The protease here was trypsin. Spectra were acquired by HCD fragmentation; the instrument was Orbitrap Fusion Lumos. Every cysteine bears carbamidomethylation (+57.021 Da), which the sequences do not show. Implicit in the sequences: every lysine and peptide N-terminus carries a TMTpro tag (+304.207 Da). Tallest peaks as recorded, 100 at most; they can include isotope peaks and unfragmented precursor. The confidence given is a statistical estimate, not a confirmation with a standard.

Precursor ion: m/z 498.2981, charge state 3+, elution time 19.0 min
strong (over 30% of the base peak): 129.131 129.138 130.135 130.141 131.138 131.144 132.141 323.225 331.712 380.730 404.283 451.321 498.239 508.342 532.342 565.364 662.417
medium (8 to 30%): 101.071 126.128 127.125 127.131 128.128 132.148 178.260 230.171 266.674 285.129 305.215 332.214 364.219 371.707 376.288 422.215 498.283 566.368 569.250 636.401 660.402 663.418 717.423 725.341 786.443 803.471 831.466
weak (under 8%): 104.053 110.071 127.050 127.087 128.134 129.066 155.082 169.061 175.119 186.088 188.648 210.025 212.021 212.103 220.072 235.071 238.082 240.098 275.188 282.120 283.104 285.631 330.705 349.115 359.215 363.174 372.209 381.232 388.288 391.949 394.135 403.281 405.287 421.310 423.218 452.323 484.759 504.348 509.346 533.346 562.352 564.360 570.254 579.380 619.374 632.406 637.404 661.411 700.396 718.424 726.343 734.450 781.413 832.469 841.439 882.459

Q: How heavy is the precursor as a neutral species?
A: That works out to 1491.872 Da: (m/z − 1.00728) × 3.

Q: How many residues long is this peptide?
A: A total of 9 residues.

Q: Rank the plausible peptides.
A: VQQGNPGGK
Confidence in the match: 99%

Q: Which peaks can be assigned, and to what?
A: 565.364 y3, 404.283 b1, 662.417 y4, 532.342 b2, 331.712 y4(2+), 130.141 reporter, 130.135 reporter, 129.138 reporter, 129.131 reporter, 451.321 y1, 131.138 reporter, 131.144 reporter, 508.342 y2, 132.141 reporter, 132.148 reporter, 127.131 reporter, 126.128 reporter, 831.466 b5, 128.128 reporter, 717.423 b4, 127.125 reporter, 305.215 whole tag, 376.288 a1, 660.402 b3, 101.071 Imm-Q, 663.418 y4 13C, 332.214 y4(2+) 13C, 803.471 a5, 566.368 y3 13C, 155.082 PG internal, 533.346 b2 13C, 832.469 b5 13C, 405.287 b1 13C, 452.323 y1 13C, 212.103 NP internal, 186.088 QG internal, 718.424 b4 13C, 127.087 PG-CO internal, 509.346 y2 13C, 504.348 a2, 700.396 b4-NH3, 661.411 b3 13C, 128.134 reporter, 632.406 a3

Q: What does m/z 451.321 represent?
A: m/z 451.321 represents y1, namely the last residue (K), charge 1+.

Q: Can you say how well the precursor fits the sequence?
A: Calculated m/z: 498.2958; error: +4.7 ppm.

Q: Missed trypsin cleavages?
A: Count: 0.

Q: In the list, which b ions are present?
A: b1, b2, b3, b4 and b5.